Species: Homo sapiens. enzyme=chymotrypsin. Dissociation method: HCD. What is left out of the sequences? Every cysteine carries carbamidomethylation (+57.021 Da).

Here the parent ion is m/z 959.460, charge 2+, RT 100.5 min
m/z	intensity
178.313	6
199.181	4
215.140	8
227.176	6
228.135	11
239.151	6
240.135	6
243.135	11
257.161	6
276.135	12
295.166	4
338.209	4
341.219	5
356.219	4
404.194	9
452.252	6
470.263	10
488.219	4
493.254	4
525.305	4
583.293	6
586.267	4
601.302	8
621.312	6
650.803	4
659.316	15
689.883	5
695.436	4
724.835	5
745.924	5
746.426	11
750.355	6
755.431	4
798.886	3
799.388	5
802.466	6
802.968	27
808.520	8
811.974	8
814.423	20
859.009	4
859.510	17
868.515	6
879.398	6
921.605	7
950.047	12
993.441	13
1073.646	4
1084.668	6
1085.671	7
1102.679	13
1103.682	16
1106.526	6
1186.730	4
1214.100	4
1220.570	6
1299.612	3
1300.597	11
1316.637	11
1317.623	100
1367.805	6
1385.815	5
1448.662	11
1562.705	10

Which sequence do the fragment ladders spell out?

A neutral mass of 1916.905 Da follows from the precursor at m/z 959.460 with charge 2+.

In the y series, reading runs from the C-terminus and begins at water plus a proton (19.018):
y ion 493.254: +474.236 = a gap (residues unknown)
y ion 621.312: +128.058 = Q
y ion 750.355: +129.043 = E
y ion 879.398: +129.043 = E
y ion 993.441: +114.043 = N
y ion 1106.526: +113.085 = L/I
y ion 1220.570: +114.044 = N
y ion 1317.623: +97.053 = P
y ion 1448.662: +131.039 = M
y ion 1562.705: +114.043 = N
The gap from the last y ion to the whole peptide (MH+) is 355.21, which corresponds to a gap (residues unknown)

b series, reading in from the N-terminus, initial value a proton (1.007):
b2 243.135: +242.128 = maybe E + L/I, or K + N; order not shown
b3 356.219: +113.084 = L/I
b4 470.263: +114.044 = N
b5 601.302: +131.039 = M

These singly charged ions give only part of the sequence: [242.128 Da]LNMPNLNEEQ[474.236 Da]. L is written for L/I.

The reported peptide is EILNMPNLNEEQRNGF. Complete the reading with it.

EI weighs 242.127, for the gap of 242.128.
RNGF weighs 474.234, for the gap of 474.236.
The whole peptide comes to 1916.905 Da, against 1916.905 measured.

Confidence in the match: 0.99
Identified fragments: internal IL-CO 199.181, a2 215.140, internal IL 227.176, internal LN 228.135, b2 243.135, b3-H2O 338.209, internal ILN 341.219, b3 356.219, b4-H2O 452.252, b4 470.263, y8-H2O++ 488.219, y4 493.254, b5-H2O 583.293, b5 601.302, y5 621.312, y11-NH3++ 650.803, y11++ 659.316, y12++ 724.835, y6 750.355, y7 879.398, y8 993.441, y9 1106.526, y10 1220.570, y11-H2O 1299.612, y11-NH3 1300.597, y11 1317.623, y12 1448.662, y13 1562.705